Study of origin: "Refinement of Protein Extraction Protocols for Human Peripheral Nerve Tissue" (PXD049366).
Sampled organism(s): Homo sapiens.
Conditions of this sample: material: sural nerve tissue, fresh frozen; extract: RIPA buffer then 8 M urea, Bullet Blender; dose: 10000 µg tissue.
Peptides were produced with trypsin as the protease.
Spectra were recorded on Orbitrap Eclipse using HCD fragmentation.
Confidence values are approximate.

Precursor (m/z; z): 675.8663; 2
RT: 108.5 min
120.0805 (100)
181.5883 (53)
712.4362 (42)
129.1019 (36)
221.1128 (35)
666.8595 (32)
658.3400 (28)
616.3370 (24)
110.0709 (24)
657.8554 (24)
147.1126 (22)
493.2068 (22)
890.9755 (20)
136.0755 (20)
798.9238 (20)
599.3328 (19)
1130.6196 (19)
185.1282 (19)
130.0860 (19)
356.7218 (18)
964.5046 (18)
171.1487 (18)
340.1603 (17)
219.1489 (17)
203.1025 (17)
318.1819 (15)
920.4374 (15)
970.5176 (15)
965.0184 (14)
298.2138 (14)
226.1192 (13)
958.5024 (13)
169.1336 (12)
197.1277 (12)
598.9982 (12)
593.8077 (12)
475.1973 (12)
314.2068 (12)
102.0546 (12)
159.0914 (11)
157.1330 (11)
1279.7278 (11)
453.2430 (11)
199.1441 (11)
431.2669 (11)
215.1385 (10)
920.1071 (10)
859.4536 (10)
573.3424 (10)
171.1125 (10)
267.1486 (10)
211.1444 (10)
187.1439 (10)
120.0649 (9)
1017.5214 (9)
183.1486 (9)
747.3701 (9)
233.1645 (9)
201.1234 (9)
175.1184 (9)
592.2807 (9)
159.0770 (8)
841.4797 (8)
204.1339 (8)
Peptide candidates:
- IAIFGATGQTGLTT 0.99
Molecular formula: C60H99N15O20; Monoisotopic mass: 1349.7191 Da; Precursor error: -0.8 ppm; Share of listed intensity explained: 28%; Bond coverage: 7 of 13; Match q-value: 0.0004; Protein match: Flavin reductase (NADPH) (BLVRB, P30043); Observed mass: 1349.718 Da; Peptide ends: one end was not made by the enzyme; Order not shown by the fragments: I1-A2, F4-A6, T7-Q9, T10-G11
Peak assignments:
120.0805 (100) (imm(F))
181.5883 (53) (none)
712.4362 (42) (none)
129.1019 (36) (none)
221.1128 (35) (y2)
666.8595 (32) (parent-H2O 2+)
658.3400 (28) (none)
616.3370 (24) (none)
110.0709 (24) (none)
657.8554 (24) (none)
147.1126 (22) (none)
493.2068 (22) (none)
890.9755 (20) (none)
136.0755 (20) (none)
798.9238 (20) (none)
599.3328 (19) (none)
1130.6196 (19) (b12)
185.1282 (19) (b2)
130.0860 (19) (none)
356.7218 (18) (none)
964.5046 (18) (none)
171.1487 (18) (none)
340.1603 (17) (none)
219.1489 (17) (none)
203.1025 (17) (y2-H2O)
318.1819 (15) (internal-IFG)
920.4374 (15) (none)
970.5176 (15) (none)
965.0184 (14) (none)
298.2138 (14) (b3)
226.1192 (13) (none)
958.5024 (13) (none)
169.1336 (12) (none)
197.1277 (12) (none)
598.9982 (12) (none)
593.8077 (12) (none)
475.1973 (12) (none)
314.2068 (12) (none)
102.0546 (12) (y1-H2O)
159.0914 (11) (none)
157.1330 (11) (a2)
1279.7278 (11) (none)
453.2430 (11) (none)
199.1441 (11) (none)
431.2669 (11) (none)
215.1385 (10) (none)
920.1071 (10) (none)
859.4536 (10) (b9)
573.3424 (10) (b6)
171.1125 (10) (none)
267.1486 (10) (none)
211.1444 (10) (none)
187.1439 (10) (none)
120.0649 (9) (y1)
1017.5214 (9) (b11)
183.1486 (9) (none)
747.3701 (9) (none)
233.1645 (9) (none)
201.1234 (9) (none)
175.1184 (9) (none)
592.2807 (9) (none)
159.0770 (8) (none)
841.4797 (8) (none)
204.1339 (8) (none)